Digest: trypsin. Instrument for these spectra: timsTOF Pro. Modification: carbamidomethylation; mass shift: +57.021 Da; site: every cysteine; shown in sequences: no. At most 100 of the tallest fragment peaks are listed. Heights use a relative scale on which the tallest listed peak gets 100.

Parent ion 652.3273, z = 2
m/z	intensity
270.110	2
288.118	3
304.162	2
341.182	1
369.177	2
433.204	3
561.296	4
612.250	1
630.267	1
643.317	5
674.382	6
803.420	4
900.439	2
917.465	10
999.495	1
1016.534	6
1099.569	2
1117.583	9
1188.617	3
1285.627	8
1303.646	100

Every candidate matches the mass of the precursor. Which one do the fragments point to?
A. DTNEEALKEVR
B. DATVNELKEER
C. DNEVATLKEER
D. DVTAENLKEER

B fits best.

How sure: 99%
Ions assigned: y2 at 304.162 | y3 at 433.204 | y4 at 561.296 | y5 at 674.382 | y6 at 803.420 | y7 at 917.465 | y8 at 1016.534 | y9 at 1117.583 | y10 at 1188.617 | b3 at 288.118 | b6 at 630.267 | y7-NH3 at 900.439 | y9-H2O at 1099.569 | b3-H2O at 270.110 | b4-H2O at 369.177 | prec-H2O++ at 643.317 | prec at 1303.646